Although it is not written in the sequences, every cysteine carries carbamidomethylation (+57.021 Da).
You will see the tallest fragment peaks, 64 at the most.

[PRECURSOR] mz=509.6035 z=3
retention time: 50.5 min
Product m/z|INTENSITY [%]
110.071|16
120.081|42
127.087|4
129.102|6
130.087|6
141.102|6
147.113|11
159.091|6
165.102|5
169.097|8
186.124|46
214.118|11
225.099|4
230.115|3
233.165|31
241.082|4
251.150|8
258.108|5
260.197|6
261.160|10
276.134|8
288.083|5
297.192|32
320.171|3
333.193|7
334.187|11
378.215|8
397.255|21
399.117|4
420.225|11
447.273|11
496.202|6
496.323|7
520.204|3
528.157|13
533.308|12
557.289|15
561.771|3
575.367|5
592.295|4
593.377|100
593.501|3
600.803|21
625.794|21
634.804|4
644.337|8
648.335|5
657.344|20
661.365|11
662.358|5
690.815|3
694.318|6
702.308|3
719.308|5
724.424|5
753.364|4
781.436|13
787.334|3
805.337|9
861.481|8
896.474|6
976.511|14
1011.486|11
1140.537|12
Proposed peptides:
1) NVISHDSIQISWK	99%
Mods: none | Formula: C68H107N19O21 | Backbone bonds with an ion: 10 of 12 | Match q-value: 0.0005
Explained peaks: 147.113 = y1 +K | 333.193 = y2 +W | 420.225 = y3 +S | 533.308 = y4 +I | 661.365 = y5 +Q | 861.481 = y7 +SI | 976.511 = y8 +D | 557.289 = y9²⁺ +H | 600.803 = y10²⁺ +S | 657.344 = y11²⁺ +I | 214.118 = b2 +NV | 129.102 = y1-H2O | 130.087 = y1-NH3 | 644.337 = y5-NH3 | 592.295 = y10-NH3²⁺ | 648.335 = y11-H2O²⁺ | 186.124 = a2 | 110.071 = H immonium | 159.091 = W immonium

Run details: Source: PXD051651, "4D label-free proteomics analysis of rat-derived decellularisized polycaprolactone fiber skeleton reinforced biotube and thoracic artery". Biological source: Rattus norvegicus. Decellularized scaffolds trypsin-digested; peptides separated on EASY-nLC 1000 nano-UHPLC, NSI ionization, analysed label-free (4D) on Orbitrap Exploris 480. The sample: material: decellularized polycaprolactone fiber reinforced biotube. Protein digestion was performed with trypsin. Fragmentation by HCD.